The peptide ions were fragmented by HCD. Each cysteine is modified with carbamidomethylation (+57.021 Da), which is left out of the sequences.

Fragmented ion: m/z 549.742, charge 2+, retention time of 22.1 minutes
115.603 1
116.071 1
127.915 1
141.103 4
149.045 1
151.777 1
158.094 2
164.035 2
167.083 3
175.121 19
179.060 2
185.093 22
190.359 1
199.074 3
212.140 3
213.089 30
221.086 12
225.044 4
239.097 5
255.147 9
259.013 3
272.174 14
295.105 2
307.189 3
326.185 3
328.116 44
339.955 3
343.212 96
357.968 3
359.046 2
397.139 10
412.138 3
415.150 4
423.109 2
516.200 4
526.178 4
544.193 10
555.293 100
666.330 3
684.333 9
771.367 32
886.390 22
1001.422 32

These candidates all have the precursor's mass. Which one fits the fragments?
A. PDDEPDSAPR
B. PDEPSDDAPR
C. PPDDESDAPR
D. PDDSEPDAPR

Candidate D, PDDSEPDAPR.

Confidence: near certain, 99%
Annotation: 158.094 (y1-NH3+) | 175.121 (y1+) | 185.093 (a2+) | 213.089 (b2+) | 255.147 (y2-NH3+) | 272.174 (y2+) | 326.185 (y3-NH3+) | 328.116 (b3+) | 343.212 (y3+) | 397.139 (b4-H2O+) | 415.150 (b4+) | 516.200 (a5+) | 526.178 (b5-H2O+) | 544.193 (b5+) | 555.293 (y5+) | 666.330 (y6-H2O+) | 684.333 (y6+) | 771.367 (y7+) | 886.390 (y8+) | 1001.422 (y9+)